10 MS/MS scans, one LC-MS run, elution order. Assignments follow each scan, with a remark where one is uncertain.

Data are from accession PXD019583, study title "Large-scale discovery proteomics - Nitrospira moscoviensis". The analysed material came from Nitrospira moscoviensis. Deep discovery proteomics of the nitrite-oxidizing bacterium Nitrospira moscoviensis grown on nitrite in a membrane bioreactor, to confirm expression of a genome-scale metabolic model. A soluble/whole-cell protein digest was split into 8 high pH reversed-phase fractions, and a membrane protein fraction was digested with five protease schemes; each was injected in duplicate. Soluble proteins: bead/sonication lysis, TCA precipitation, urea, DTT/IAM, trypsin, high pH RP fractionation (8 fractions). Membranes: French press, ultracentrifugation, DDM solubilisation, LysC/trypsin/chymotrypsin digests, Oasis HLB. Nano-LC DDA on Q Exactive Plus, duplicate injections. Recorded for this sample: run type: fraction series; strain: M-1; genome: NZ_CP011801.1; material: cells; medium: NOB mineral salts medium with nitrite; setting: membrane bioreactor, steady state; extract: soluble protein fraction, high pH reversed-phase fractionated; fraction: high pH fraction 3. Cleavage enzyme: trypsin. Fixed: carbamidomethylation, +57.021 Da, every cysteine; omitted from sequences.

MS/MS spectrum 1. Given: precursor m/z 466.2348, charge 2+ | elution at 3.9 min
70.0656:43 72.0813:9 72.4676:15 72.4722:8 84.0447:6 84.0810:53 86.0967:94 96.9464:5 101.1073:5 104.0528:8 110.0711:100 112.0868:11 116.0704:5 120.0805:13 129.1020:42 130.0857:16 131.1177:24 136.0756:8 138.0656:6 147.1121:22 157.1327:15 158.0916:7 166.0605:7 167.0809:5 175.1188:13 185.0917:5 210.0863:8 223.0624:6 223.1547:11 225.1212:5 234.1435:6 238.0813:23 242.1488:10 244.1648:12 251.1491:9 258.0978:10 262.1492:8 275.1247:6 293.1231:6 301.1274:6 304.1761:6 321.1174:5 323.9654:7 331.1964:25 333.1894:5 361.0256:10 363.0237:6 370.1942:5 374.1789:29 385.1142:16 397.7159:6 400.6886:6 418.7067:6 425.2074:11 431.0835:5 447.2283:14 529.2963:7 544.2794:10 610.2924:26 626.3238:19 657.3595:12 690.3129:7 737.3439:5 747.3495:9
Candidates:
1. LQANM(ox)NPK - 0.55
2. ALHYNSAR - 0.20
Different peptides fit this precursor.
Peak labels, taking the likeliest candidate:
| m/z | ion |
|---|---|
| 147.1121 | y1 +K |
| 244.1648 | y2 +P |
| 690.3129 | y6 |
| 242.1488 | b2 +LQ |
| 129.1020 | y1-H2O |
| 130.0857 | y1-NH3 |
| 626.3238 | y6-CH4SO |
| 225.1212 | b2-NH3 |
| 70.0656 | P immonium |
| 84.0447 | Q-NH3 immonium |
| 84.0810 | K-NH3 immonium |
| 86.0967 | L/I immonium |
| 101.1073 | K immonium |
| 104.0528 | M immonium |

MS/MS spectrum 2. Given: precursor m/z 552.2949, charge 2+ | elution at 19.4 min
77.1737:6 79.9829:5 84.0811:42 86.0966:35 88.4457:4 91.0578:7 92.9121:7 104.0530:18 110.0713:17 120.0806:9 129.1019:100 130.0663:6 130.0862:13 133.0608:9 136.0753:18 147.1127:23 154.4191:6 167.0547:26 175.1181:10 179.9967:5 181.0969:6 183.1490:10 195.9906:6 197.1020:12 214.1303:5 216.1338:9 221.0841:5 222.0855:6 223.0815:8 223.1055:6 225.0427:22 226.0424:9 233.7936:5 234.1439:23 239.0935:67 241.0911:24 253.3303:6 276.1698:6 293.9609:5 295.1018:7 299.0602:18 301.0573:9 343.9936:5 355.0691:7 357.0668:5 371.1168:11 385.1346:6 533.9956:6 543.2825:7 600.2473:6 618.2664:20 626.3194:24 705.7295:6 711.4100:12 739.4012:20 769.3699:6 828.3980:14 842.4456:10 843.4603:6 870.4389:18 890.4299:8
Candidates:
1. GRPVSELMSK - 0.99
Peak labels:
| m/z | ion |
|---|---|
| 147.1127 | y1 +K |
| 234.1439 | y2 +S |
| 214.1303 | b2 +GR |
| 626.3194 | b6 |
| 739.4012 | b7 +L |
| 870.4389 | b8 +M |
| 129.1019 | y1-H2O |
| 130.0862 | y1-NH3 |
| 216.1338 | y2-H2O |
| 197.1020 | b2-NH3 |
| 711.4100 | a7 |
| 842.4456 | a8 |
| 543.2825 | parent-H2O²⁺ |
| 84.0811 | K-NH3 immonium |
| 86.0966 | L/I immonium |
| 104.0530 | M immonium |

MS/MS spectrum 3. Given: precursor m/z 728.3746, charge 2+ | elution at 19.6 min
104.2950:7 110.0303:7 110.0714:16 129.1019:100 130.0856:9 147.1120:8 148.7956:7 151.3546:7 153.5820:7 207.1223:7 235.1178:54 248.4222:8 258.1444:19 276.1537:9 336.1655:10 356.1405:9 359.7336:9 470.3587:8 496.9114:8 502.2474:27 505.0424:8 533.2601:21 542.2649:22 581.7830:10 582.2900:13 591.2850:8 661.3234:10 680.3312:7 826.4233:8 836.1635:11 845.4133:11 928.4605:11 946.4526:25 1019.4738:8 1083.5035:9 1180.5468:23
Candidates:
1. FKPHTLTEPEEK - 0.90
Peak labels:
| m/z | ion |
|---|---|
| 147.1120 | y1 +K |
| 276.1537 | y2 +E |
| 502.2474 | y4 +PE |
| 845.4133 | y7 +LTE |
| 542.2649 | y9²⁺ +HT |
| 129.1019 | y1-H2O |
| 130.0856 | y1-NH3 |
| 258.1444 | y2-H2O |
| 928.4605 | y8-H2O |
| 533.2601 | y9-H2O²⁺ |
| 581.7830 | y10-H2O²⁺ |
| 582.2900 | b10-NH3²⁺ |
| 336.1655 | internal PHT |
| 356.1405 | internal EPE |
| 110.0714 | H immonium |

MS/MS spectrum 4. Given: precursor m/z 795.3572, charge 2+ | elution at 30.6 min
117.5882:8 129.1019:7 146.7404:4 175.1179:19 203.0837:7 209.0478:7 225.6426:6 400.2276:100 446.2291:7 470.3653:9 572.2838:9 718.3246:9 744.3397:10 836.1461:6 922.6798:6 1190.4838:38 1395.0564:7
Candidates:
1. MAEDAWNTRDPQR - 0.90
Peak labels:
| m/z | ion |
|---|---|
| 175.1179 | y1 +R |
| 400.2276 | y3 +PQ |
| 572.2838 | y9²⁺ |
| 203.0837 | b2 +MA |
| 1190.4838 | b10 |

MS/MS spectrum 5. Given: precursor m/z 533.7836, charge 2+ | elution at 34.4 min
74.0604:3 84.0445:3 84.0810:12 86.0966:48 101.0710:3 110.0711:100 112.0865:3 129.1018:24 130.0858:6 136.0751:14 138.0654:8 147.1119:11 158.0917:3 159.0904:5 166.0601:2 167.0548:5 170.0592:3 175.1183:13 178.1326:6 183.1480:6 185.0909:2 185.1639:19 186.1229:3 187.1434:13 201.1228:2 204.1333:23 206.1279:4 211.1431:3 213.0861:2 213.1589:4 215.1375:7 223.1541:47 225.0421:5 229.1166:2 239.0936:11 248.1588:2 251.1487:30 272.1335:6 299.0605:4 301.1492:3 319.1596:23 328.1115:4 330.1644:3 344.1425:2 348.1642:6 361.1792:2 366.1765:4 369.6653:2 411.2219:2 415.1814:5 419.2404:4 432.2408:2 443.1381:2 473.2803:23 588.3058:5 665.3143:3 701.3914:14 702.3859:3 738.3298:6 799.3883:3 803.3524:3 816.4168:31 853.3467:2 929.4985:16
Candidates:
1. HLDLDAINR - 0.99
Peak labels:
| m/z | ion |
|---|---|
| 175.1183 | y1 +R |
| 473.2803 | y4 +AIN |
| 588.3058 | y5 +D |
| 701.3914 | y6 +L |
| 816.4168 | y7 +D |
| 929.4985 | y8 +L |
| 251.1487 | b2 +HL |
| 366.1765 | b3 +D |
| 158.0917 | y1-NH3 |
| 272.1335 | y2-NH3 |
| 799.3883 | y7-NH3 |
| 348.1642 | b3-H2O |
| 223.1541 | a2 |
| 201.1228 | internal LD-CO |
| 229.1166 | internal LD |
| 344.1425 | internal DLD |
| 415.1814 | internal DLDA |
| 86.0966 | L/I immonium |
| 110.0711 | H immonium |
| 112.0865 | R-NH3 immonium |

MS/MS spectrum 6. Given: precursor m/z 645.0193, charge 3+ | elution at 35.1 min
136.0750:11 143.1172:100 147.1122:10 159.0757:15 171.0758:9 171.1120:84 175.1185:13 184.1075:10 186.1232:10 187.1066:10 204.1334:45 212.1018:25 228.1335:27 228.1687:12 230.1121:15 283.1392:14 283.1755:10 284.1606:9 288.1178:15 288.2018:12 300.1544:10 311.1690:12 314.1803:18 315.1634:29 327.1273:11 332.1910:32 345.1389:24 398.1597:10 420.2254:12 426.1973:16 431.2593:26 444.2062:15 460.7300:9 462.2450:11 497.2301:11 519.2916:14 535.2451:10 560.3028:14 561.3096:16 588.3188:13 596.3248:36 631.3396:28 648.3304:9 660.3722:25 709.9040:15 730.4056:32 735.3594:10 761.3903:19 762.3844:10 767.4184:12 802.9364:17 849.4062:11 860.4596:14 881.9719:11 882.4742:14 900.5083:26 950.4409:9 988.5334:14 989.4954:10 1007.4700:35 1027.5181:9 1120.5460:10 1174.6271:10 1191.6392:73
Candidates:
1. VAGTADVKPGHGIVAEVQGK - 0.99
Peak labels:
| m/z | ion |
|---|---|
| 147.1122 | y1 +K |
| 204.1334 | y2 +G |
| 332.1910 | y3 +Q |
| 431.2593 | y4 +V |
| 560.3028 | y5 +E |
| 631.3396 | y6 +A |
| 730.4056 | y7 +V |
| 900.5083 | y9 +GI |
| 519.2916 | y10²⁺ +H |
| 1191.6392 | y12 +PG |
| 596.3248 | y12²⁺ |
| 660.3722 | y13²⁺ +K |
| 709.9040 | y14²⁺ +V |
| 767.4184 | y15²⁺ +D |
| 802.9364 | y16²⁺ +A |
| 881.9719 | y18²⁺ +GT |
| 588.3188 | y18³⁺ |
| 171.1120 | b2 +VA |
| 228.1335 | b3 +G |
| 186.1232 | y2-H2O |
| 187.1066 | y2-NH3 |
| 314.1803 | y3-H2O |
| 315.1634 | y3-NH3 |
| 311.1690 | b4-H2O |
| 497.2301 | b6-H2O |
| 143.1172 | a2 |
| 159.0757 | internal GT |
| 212.1018 | internal AGT-H2O |
| 228.1687 | internal VK |
| 230.1121 | internal AGT |
| 283.1755 | internal KPG |
| 288.1178 | internal TAD |
| 300.1544 | internal VAE |
| 345.1389 | internal GTAD |
| 462.2450 | internal PGHGI |
| 561.3096 | internal PGHGIV |
| 882.4742 | y18²⁺ isotope |
Further peaks fit a co-eluting peptide: VAIGTNSLDSSAR [z=2] - y1 175.1185, y5 535.2451, y6 648.3304, y7 735.3594, y8 849.4062, y10 1007.4700

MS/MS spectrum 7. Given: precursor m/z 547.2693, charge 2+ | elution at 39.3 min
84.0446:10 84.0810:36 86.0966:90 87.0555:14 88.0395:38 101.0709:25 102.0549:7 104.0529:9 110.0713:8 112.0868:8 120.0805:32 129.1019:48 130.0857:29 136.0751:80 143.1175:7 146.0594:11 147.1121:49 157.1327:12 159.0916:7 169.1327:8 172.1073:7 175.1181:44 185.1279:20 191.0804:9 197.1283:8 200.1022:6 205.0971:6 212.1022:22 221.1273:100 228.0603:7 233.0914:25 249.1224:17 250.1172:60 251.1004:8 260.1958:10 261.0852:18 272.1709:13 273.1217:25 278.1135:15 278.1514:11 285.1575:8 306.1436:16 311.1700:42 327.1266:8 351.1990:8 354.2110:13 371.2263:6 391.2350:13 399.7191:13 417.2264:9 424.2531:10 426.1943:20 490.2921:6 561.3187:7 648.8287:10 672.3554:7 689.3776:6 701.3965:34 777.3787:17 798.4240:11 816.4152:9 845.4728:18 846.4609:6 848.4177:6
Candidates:
1. NYDPNVIMK - 0.99
Peak labels:
| m/z | ion |
|---|---|
| 147.1121 | y1 +K |
| 278.1514 | y2 +M |
| 391.2350 | y3 +I |
| 701.3965 | y6 +PNV |
| 351.1990 | y6²⁺ |
| 816.4152 | y7 +D |
| 278.1135 | b2 +NY |
| 129.1019 | y1-H2O |
| 130.0857 | y1-NH3 |
| 261.0852 | b2-NH3 |
| 87.0555 | a1 |
| 250.1172 | a2 |
| 311.1700 | internal PNV |
| 327.1266 | internal DPN |
| 424.2531 | internal PNVI |
| 426.1943 | internal DPNV |
| 84.0810 | K-NH3 immonium |
| 86.0966 | L/I immonium |
| 88.0395 | D immonium |
| 104.0529 | M immonium |
| 136.0751 | Y immonium |
Further peaks fit a co-eluting peptide: TFGVQATEIK [z=2] - b2 249.1224, y2 260.1958, b3 306.1436, y5 561.3187, y6 689.3776, y8 845.4728

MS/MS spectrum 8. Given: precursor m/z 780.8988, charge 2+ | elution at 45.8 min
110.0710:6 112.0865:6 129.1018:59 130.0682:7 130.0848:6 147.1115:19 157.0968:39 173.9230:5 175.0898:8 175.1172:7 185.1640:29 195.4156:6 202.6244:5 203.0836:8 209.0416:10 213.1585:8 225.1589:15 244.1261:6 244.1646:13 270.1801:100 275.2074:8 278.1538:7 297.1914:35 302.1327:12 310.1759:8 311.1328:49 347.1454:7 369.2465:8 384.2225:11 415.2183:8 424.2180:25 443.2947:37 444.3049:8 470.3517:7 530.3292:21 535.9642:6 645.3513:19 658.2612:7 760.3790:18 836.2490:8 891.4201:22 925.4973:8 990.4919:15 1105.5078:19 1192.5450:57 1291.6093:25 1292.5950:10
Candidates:
1. GVLVSDVMDDSPAKK - 0.99
Peak labels:
| m/z | ion |
|---|---|
| 147.1115 | y1 +K |
| 275.2074 | y2 +K |
| 443.2947 | y4 +PA |
| 530.3292 | y5 +S |
| 645.3513 | y6 +D |
| 760.3790 | y7 +D |
| 891.4201 | y8 +M |
| 990.4919 | y9 +V |
| 1105.5078 | y10 +D |
| 1192.5450 | y11 +S |
| 1291.6093 | y12 +V |
| 157.0968 | b2 +GV |
| 270.1801 | b3 +L |
| 369.2465 | b4 +V |
| 130.0848 | y1-NH3 |
| 129.1018 | a2 |
| 185.1640 | internal VL-CO |
| 213.1585 | internal VL |
| 297.1914 | internal PAK |
| 302.1327 | internal VSD |
| 384.2225 | internal SPAK |
| 415.2183 | internal LVSD |

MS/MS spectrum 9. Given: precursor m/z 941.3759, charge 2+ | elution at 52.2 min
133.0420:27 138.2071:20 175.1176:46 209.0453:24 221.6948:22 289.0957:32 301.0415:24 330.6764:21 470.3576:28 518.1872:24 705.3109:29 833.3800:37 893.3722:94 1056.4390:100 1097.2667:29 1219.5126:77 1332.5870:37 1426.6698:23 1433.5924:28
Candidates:
1. AGCCTLYYGMESANER - 0.90
Peak labels:
| m/z | ion |
|---|---|
| 175.1176 | y1 +R |
| 705.3109 | y6 |
| 893.3722 | y8 +GM |
| 1056.4390 | y9 +Y |
| 1219.5126 | y10 +Y |
| 1332.5870 | y11 +L |
| 289.0957 | b3 +AGC |
| 133.0420 | C(cam) immonium |

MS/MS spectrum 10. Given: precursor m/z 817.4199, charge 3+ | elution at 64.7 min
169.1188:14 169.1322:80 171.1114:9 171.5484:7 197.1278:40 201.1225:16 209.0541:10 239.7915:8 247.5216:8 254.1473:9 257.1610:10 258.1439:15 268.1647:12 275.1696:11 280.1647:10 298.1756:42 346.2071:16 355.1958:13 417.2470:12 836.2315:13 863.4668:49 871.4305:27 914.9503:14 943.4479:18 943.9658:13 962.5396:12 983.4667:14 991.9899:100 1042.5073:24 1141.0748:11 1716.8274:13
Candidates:
1. GLPVTPGSPGEVRSEEEALQAAQK - 0.90
Peak labels:
| m/z | ion |
|---|---|
| 275.1696 | y2 +QK |
| 346.2071 | y3 +A |
| 417.2470 | y4 +A |
| 871.4305 | y16²⁺ |
| 914.9503 | y17²⁺ +S |
| 943.4479 | y18²⁺ +G |
| 991.9899 | y19²⁺ +P |
| 1042.5073 | y20²⁺ +T |
| 171.1114 | b2 +GL |
| 268.1647 | b3 +P |
| 863.4668 | b10 |
| 257.1610 | y2-H2O |
| 258.1439 | y2-NH3 |
| 983.4667 | y19-NH3²⁺ |
| 169.1322 | internal PV-CO |
| 197.1278 | internal PV |
| 201.1225 | internal VT |
| 280.1647 | internal PVT-H2O |
| 298.1756 | internal PVT |
| 355.1958 | internal VTPG |